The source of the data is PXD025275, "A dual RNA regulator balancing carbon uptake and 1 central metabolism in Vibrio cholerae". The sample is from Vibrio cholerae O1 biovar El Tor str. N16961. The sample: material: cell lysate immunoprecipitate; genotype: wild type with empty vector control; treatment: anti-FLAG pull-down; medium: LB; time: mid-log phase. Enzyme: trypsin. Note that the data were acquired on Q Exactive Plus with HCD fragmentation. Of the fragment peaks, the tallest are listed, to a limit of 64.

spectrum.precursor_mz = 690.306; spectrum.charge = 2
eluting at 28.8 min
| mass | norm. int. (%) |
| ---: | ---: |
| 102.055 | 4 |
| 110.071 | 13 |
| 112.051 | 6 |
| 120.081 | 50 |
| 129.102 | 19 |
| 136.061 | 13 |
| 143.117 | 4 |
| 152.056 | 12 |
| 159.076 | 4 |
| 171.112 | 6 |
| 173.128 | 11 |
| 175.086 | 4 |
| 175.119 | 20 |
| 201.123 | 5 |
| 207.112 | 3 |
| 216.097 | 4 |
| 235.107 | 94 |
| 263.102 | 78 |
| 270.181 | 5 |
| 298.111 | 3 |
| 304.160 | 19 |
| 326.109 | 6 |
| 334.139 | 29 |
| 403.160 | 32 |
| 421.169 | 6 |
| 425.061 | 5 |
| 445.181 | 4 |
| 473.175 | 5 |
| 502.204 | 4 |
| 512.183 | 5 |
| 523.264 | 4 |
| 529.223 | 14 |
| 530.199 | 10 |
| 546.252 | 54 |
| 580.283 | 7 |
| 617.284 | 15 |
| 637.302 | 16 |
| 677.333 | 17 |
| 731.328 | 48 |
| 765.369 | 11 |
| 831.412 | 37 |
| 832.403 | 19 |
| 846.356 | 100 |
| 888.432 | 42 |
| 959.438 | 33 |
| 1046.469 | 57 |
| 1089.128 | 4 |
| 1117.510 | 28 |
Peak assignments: {"846.36": "y7", "235.11": "a2", "263.10": "b2", "1046.47": "y9", "546.25": "y4", "120.08": "imm. F", "731.33": "y6", "959.44": "y8", "403.16": "b4-H2O", "334.14": "b3", "1117.51": "y10", "175.12": "y1", "304.16": "y2", "617.28": "y5", "529.22": "y4-NH3", "173.13": "internal SI-CO", "421.17": "b4", "201.12": "internal SI", "159.08": "internal AS", "102.06": "imm. E"}
Interpretation: DFASIDNAP[Oxidation]EER
ID confidence: medium, 75%
Measured neutral mass: 1378.597 Da